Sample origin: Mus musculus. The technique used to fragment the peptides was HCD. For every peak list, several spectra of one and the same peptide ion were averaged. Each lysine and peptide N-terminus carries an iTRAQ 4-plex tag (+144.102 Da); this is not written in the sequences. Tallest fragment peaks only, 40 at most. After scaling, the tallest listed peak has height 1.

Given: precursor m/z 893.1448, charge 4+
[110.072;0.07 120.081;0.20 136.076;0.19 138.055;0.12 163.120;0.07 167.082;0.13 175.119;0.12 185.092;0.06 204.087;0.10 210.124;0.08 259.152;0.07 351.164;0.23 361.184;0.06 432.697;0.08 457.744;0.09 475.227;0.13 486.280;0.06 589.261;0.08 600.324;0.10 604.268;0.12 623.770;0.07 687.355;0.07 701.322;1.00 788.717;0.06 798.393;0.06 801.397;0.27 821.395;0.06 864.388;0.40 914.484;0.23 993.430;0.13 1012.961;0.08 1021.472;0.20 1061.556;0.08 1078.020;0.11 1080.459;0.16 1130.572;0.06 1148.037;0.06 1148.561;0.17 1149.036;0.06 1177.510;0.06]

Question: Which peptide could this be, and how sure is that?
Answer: NLNNSNLFSPVNHDSEDLAS[Phospho]PSEYPENGER (0.98)

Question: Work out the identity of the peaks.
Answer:
110.07  H immonium
120.08  F immonium
136.08  Y immonium
167.08  SP-H2O internal
175.12  y1
185.09  SP internal
259.15  b1
351.16  y6(2+)
361.18  y3
432.70  y7(2+)
475.23  y4
486.28  b3
589.26  y10(2+)
600.32  b4
604.27  y5
623.77  y11-H3PO4(2+)
687.36  b5
701.32  y6
801.40  b6
864.39  y7
914.48  b7
993.43  y8
1012.96  b17-NH3(2+)
1021.47  b17(2+)
1061.56  b8
1078.02  b18(2+)
1080.46  y9
1130.57  b9-H2O
1148.04  b20-H3PO4(2+)
1177.51  y10

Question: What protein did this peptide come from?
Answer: Nuclear pore complex protein Nup98-Nup96 (Nup98, Q6PFD9), residues 604 to 633.

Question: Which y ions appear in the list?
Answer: y1, y3, y4, y5, y6, y7, y8, y9 and y10.